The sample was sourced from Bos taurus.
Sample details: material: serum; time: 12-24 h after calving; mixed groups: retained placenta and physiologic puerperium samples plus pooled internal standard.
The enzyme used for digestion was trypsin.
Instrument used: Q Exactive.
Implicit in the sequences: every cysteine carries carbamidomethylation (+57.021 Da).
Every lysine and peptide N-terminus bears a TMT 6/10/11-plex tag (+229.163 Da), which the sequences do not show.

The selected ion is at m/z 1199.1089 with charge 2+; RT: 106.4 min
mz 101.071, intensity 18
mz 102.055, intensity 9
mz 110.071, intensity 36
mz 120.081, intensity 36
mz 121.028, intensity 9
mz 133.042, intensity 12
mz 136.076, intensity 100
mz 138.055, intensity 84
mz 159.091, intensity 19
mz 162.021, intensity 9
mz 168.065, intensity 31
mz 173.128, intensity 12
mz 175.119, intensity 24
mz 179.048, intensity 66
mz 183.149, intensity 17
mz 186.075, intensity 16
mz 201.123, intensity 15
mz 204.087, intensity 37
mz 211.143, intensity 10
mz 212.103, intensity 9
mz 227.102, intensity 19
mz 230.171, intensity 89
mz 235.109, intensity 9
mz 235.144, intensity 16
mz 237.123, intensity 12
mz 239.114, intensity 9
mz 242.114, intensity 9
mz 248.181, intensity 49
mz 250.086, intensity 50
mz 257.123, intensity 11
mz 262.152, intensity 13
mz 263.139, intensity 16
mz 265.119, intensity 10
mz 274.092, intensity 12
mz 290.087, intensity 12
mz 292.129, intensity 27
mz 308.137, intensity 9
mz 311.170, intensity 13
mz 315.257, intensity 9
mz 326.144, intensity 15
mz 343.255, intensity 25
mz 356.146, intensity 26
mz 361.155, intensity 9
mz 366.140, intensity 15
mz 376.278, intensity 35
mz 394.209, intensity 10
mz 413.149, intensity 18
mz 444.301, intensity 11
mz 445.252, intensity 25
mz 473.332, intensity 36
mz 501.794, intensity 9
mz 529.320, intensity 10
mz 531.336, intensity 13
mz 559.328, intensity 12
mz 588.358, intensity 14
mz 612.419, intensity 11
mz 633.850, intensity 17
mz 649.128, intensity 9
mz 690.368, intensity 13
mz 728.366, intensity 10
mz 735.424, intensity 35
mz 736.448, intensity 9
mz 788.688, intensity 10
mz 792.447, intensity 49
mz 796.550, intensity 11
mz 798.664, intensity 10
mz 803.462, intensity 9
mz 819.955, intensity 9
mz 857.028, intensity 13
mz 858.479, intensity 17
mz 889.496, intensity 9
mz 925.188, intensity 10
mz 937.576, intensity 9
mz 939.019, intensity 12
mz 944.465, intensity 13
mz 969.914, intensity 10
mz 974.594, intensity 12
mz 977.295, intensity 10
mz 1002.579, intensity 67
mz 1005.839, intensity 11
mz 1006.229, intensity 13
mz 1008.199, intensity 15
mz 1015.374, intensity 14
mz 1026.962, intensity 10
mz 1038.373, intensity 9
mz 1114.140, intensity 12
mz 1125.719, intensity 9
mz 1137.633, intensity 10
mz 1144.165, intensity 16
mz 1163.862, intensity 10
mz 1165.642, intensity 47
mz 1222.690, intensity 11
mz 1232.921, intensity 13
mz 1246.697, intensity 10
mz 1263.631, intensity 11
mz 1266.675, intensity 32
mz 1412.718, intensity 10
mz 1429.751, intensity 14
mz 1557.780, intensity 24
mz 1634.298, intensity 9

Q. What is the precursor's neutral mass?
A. Evaluating 2 × (m/z − 1.00728) gives 2396.203 Da.

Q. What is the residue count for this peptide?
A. It contains 19 residues.

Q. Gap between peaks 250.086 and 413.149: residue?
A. The match is tyrosine (Y): gap 163.063, residue mass 163.063.

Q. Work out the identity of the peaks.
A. y1 (179.048), y2 (250.086), y3 (413.149), b1 (343.255), b2 (444.301), b3 (531.336), b4 (588.358), b5 (735.424), b6 (792.447), b7 (889.496), b8 (1002.579), b9 (1165.642), b10 (1266.675), b11 (1429.751), a1 (315.257), a8 (974.594), int SGF (292.129), imm Q (101.071), imm F (120.081), imm C(cam) (133.042), imm Y (136.076), cleaved tag (230.171)

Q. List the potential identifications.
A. ITSGFGPIYTYQQSIVYAC (0.99)